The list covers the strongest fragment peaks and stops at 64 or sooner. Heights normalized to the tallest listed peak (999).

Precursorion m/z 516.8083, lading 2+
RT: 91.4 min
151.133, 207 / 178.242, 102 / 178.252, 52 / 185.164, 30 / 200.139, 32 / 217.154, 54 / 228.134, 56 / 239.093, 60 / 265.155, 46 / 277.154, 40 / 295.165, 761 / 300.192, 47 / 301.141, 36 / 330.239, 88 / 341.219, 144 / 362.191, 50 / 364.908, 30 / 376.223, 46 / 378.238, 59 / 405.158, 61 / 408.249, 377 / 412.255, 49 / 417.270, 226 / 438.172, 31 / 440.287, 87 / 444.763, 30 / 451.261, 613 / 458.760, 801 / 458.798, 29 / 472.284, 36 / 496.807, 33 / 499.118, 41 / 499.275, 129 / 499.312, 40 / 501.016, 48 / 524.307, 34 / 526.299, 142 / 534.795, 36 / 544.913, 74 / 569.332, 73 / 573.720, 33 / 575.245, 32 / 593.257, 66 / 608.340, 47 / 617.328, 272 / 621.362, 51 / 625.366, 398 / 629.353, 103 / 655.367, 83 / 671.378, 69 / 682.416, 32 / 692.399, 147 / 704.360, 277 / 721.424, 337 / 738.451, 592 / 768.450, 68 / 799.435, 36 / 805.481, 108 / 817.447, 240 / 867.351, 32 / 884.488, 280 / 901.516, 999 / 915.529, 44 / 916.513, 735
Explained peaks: b8 at 901.516 | y2 at 295.165 | b7 at 738.451 | b6 at 625.366 | y3 at 408.249 | b7-NH3 at 721.424 | b8-NH3 at 884.488 | y6 at 692.399 | b3 at 341.219 | b5 at 526.299 | y7 at 805.481 | b2 at 228.134 | y5 at 621.362 | b4 at 412.255 | b6-NH3 at 608.340 | int(VLY) at 376.223 | y2-H2O at 277.154 | a2 at 200.139
Peptide: NLIANVLYL (prob. 99%)
Formula: C49H81N11O13; Monoisotopic mass: 1031.6015 Da; Mass error: +0.5 ppm; Bonds covered: 7 of 8; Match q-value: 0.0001; From protein: Lysosomal protective protein (CTSA, P10619); Residues: 118-126; Organism: Homo sapiens; Measured neutral mass: 1031.602 Da

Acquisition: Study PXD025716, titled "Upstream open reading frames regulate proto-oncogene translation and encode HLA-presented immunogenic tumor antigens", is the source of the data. Sample species: Homo sapiens. The sample: material: CD34-enriched hematopoietic progenitor cells from mobilized blood; clinical group: benign (no hematological malignancy); extract: HLA class I peptides (W6/32 immunoaffinity); method: nano-LC-MS/MS, Orbitrap Fusion Lumos, CID, positive. Keep in mind that nobody digested this sample with a protease before measuring it. Tandem mass spectra were obtained by CID.